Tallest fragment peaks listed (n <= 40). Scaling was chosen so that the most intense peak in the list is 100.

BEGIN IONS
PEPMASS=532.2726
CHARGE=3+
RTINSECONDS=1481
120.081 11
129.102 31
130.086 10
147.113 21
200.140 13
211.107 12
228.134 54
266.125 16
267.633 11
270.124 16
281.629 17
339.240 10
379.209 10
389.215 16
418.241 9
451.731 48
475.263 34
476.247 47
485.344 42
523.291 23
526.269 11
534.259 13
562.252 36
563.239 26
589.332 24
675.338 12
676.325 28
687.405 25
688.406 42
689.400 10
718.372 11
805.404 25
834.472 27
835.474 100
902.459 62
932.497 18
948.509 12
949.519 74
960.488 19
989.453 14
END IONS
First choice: QWAGHLPSELSGGQK (almost certain)
PTMs: none | Formula: C70H107N21O22 | Error: +3.8 ppm | Bonds covered: 7 of 14 | Measured neutral mass: 1593.796 Da
Identified fragments: y1-H2O at 129.102, y1-NH3 at 130.086, y1 at 147.113, AGH internal at 266.125, b5-H2O++ at 281.629, AGHL internal at 379.209, y4 at 389.215, y9++ at 451.731, y5 at 476.247, precursor-H2O+++ at 526.269, b5-H2O at 562.252, b5-NH3 at 563.239, y6 at 589.332, b6-H2O at 675.338, b6-NH3 at 676.325, y7 at 718.372, y8 at 805.404, y9 at 902.459, b9-NH3 at 989.453
Apparently also in the isolation window: INFSDPLKK (2+, m/z 531.30): b2 at 228.134, y4 at 485.344, y6 at 687.405, y7 at 834.472, y8 at 948.509

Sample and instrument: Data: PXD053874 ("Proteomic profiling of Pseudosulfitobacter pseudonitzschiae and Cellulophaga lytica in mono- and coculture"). Species listed for the study: Cellulophaga lytica and Pseudosulfitobacter pseudonitzschiae. Recorded for this sample: material: cells from agar colonies; medium: RMAR agar (1.2% agar). The digesting enzyme was trypsin. Fragmentation by HCD; spectra measured on Orbitrap Exploris 480.